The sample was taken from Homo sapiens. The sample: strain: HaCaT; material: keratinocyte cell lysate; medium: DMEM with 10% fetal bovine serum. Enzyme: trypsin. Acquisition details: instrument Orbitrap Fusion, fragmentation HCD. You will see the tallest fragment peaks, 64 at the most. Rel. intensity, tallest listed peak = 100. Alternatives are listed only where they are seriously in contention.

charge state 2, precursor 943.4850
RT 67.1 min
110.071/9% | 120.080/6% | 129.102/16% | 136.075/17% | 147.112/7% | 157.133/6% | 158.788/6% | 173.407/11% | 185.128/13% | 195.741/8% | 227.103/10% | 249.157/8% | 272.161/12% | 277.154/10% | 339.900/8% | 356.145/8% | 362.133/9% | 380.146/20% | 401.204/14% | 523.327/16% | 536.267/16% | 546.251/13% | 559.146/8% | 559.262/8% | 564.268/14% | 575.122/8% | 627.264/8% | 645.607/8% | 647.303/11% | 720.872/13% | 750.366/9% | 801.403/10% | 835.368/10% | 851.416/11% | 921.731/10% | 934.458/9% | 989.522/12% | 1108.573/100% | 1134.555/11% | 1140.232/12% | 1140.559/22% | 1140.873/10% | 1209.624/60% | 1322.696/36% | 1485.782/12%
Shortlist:
1) LASEYLTPEEMVTFKK [99%]
Modifications: none; Chemical formula: C86H136N18O27S; Mass error: +0.6 ppm; From protein: U4/U6.U5 tri-snRNP-associated protein 1 (SART1, O43290); Location: 386-401; Observed mass: 1884.955 Da; Order not shown by the fragments: L1-A2, P8-V12, T13-K15
Fragment matches: y_9 1108.57 | y_10 1209.62 | y_11 1322.70 | internal SEY 380.15 | imm Y 136.08 | y_4 523.33 | y_1-H2O 129.10 | b_5 564.27 | b_4 401.20 | b_5-H2O 546.25 | b_2 185.13 | y_12 1485.78 | b_3 272.16 | y_14^2 851.42 | internal PE 227.10 | internal YL 277.15 | internal SEY-H2O 362.13 | internal PEE 356.15 | y_1 147.11 | imm F 120.08 | a_2 157.13